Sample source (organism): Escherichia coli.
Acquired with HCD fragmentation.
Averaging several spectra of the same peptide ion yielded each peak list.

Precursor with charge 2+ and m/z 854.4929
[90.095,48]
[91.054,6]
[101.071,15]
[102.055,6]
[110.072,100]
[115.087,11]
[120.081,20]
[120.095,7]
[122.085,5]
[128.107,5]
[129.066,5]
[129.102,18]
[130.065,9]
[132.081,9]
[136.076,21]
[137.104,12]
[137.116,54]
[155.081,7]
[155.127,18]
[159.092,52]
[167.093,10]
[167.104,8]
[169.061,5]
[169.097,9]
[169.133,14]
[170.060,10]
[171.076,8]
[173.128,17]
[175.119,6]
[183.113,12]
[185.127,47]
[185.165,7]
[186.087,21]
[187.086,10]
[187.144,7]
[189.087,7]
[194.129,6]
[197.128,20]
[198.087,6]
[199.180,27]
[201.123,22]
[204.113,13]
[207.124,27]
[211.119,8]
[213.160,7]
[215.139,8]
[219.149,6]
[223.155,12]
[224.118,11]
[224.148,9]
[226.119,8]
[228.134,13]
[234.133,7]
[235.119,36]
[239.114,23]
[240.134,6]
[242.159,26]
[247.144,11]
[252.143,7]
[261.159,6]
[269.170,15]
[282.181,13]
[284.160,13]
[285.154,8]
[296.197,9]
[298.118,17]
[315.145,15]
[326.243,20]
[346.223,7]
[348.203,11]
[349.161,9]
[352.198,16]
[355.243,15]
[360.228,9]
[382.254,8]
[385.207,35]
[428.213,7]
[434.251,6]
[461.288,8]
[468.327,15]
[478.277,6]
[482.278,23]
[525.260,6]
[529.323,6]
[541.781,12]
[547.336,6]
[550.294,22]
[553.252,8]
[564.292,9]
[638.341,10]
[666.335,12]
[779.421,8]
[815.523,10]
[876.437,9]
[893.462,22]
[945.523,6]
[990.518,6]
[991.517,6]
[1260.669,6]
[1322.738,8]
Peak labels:
  155.127 y1
  242.159 y2
  355.243 y3
  468.327 y4
  815.523 y7
  315.145 b2
  553.252 b4
  666.335 b5
  779.421 b6
  893.462 b7
  990.518 b8
  564.292 b9++
  137.116 y1-H2O
  224.148 y2-H2O
  298.118 b2-NH3
  876.437 b7-NH3
  525.260 a4
  638.341 a5
  348.203 internal PHI
  349.161 internal NPH
  352.198 internal THL
  461.288 internal PHII
  478.277 internal HLIN
  101.071 immonium Q
  110.072 immonium H
  159.092 immonium W
  991.517 b8 M+1
Top hit: WQTHLINPHIILSK(+8.01), probability 99%
Formula: C74[13C]6H126N20[15N]2O19 | Share of listed intensity explained: 35% | Species: Escherichia coli | Order not shown by the fragments: W1-Q2, T3-H4